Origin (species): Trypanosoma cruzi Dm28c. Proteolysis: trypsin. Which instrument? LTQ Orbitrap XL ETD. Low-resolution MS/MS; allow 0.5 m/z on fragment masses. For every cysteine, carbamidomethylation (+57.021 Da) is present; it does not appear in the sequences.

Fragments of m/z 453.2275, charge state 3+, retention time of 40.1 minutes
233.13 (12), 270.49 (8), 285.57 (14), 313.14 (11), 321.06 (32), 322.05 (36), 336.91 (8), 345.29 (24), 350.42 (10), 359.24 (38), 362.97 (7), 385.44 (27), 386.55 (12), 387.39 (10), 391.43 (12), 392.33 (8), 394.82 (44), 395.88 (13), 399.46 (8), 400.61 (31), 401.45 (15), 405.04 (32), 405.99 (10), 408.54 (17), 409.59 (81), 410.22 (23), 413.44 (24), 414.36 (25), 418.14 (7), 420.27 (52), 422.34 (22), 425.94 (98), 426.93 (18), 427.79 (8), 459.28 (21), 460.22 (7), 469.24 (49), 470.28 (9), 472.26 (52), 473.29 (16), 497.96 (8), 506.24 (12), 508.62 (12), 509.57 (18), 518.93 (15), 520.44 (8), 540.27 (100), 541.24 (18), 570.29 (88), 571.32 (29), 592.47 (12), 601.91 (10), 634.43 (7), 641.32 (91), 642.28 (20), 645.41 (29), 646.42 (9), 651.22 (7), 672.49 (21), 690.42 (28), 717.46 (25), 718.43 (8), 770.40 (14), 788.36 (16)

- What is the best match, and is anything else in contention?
  RVGEQFTAM[+15.9949]FR
Confidence: 99%
Other possibilities: none in contention

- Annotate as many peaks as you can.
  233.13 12 ?
270.49 8 ?
285.57 14 b_5^2
313.14 11 b_3
321.06 32 y_5^2
322.05 36 y_2
336.91 8 ?
345.29 24 ?
350.42 10 ?
359.24 38 b_6^2
362.97 7 ?
385.44 27 ?
386.55 12 ?
387.39 10 ?
391.43 12 ?
392.33 8 ?
394.82 44 y_6^2
395.88 13 ?
399.46 8 ?
400.61 31 ?
401.45 15 ?
405.04 32 ?
405.99 10 ?
408.54 17 ?
409.59 81 b_7^2
410.22 23 ?
413.44 24 ?
414.36 25 ?
418.14 7 ?
420.27 52 ?
422.34 22 ?
425.94 98 ?
426.93 18 ?
427.79 8 ?
459.28 21 ?
460.22 7 ?
469.24 49 y_3
470.28 9 y_3+i
472.26 52 ?
473.29 16 ?
497.96 8 ?
506.24 12 ?
508.62 12 ?
509.57 18 ?
518.93 15 b_9^2
520.44 8 ?
540.27 100 y_4
541.24 18 y_4+i
570.29 88 b_5
571.32 29 b_5+i
592.47 12 b_10^2 or y_10-18^2
601.91 10 ?
634.43 7 ?
641.32 91 y_5
642.28 20 y_5+i
645.41 29 ?
646.42 9 ?
651.22 7 ?
672.49 21 ?
690.42 28 ?
717.46 25 b_6
718.43 8 b_6+i
770.40 14 ?
788.36 16 y_6

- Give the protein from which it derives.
  Tubulin beta chain (P08562), residues 380 to 390 (shared; other genes: 9).